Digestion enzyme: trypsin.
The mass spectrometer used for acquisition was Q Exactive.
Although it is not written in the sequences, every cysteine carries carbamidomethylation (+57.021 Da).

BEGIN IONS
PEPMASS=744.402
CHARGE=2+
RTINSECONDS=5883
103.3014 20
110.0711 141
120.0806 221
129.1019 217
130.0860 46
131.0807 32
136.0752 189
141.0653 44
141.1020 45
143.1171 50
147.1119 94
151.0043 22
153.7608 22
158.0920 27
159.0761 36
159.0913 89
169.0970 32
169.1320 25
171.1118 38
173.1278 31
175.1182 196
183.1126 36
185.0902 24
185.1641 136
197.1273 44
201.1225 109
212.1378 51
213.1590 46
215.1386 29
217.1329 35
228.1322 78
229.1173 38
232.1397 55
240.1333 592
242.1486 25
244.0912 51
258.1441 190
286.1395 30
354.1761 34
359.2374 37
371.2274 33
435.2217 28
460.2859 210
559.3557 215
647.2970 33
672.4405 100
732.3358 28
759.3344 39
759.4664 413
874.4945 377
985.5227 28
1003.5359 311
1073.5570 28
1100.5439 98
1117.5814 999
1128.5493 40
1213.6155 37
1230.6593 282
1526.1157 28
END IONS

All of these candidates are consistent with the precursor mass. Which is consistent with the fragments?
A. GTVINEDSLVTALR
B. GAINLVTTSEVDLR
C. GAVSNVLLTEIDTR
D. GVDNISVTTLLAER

Answer: A
Count the b and y ions that match: 13 for A, 2 for B, 2 for C and 1 for D.

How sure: 90%
Peak annotations: 175.1182 = y1 | 359.2374 = y3 | 460.2859 = y4 | 559.3557 = y5 | 672.4405 = y6 | 759.4664 = y7 | 874.4945 = y8 | 1003.5359 = y9 | 1117.5814 = y10 | 1230.6593 = y11 | 159.0761 = b2 | 258.1441 = b3 | 371.2274 = b4 | 158.0920 = y1-NH3 | 985.5227 = y9-H2O | 1100.5439 = y10-NH3 | 141.0653 = b2-H2O | 240.1333 = b3-H2O | 131.0807 = a2 | 173.1278 = int. TV-CO | 183.1126 = int. TV-H2O | 185.1641 = int. VI-CO | 201.1225 = int. TV | 213.1590 = int. VI | 228.1322 = int. IN | 244.0912 = int. NE